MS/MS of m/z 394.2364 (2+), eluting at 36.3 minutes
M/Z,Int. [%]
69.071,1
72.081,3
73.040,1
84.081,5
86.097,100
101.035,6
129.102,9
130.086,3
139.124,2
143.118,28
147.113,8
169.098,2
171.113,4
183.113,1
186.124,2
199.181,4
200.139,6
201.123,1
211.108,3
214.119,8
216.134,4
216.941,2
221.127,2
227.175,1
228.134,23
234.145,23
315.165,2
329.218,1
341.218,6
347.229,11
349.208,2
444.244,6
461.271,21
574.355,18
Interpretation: [Carbamyl]-GLINLSK
Assignment confidence: fairly high, 85%
Other candidates: none
PTMs: carbamylation on the N-terminus | Bonds covered: 6 of 6 | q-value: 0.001 | From protein: Decorin (Dcn, P28654) | Protein positions: 238-244 | Precursor neutral mass: 786.458 Da | Order taken from the database: none
Peaks accounted for: a1 = 73.040; imm K-NH3 = 84.081; imm L/I = 86.097; b1 = 101.035; y1-H2O = 129.102; y1-NH3 = 130.086; y1 = 147.113; LS-H2O internal = 183.113; a2 = 186.124; LI-CO internal = 199.181; IN-CO internal = 200.139; LS internal = 201.123; b2 = 214.119; y2-H2O = 216.134; LI internal = 227.175; IN internal = 228.134; y2 = 234.145; NLS internal = 315.165; y3-H2O = 329.218; LIN internal = 341.218; y3 = 347.229; y4-NH3 = 444.244; y4 = 461.271; y5 = 574.355

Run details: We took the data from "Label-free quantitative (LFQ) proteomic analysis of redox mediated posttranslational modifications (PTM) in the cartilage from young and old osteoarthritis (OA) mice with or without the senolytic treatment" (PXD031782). Derived from Mus musculus. The study asks whether intra-articular senolytic treatment (UBX0101, a p53/MDM2 interaction inhibitor) changes oxidative post-translational modifications (advanced glycation and lipoxidation end products) and protein abundance in knee joint cartilage of young and aged mice with surgically induced osteoarthritis. Young (10 week) and aged (19 month) male mice received anterior cruciate ligament transection and then vehicle or UBX0101 injections, and cartilage proteins were analysed by label-free proteomics. Conditions of this sample: strain: C57BL/6; material: knee joint cartilage; health: osteoarthritis (anterior cruciate ligament transection). The digestion used trypsin. Acquisition instrument: Q Exactive HF.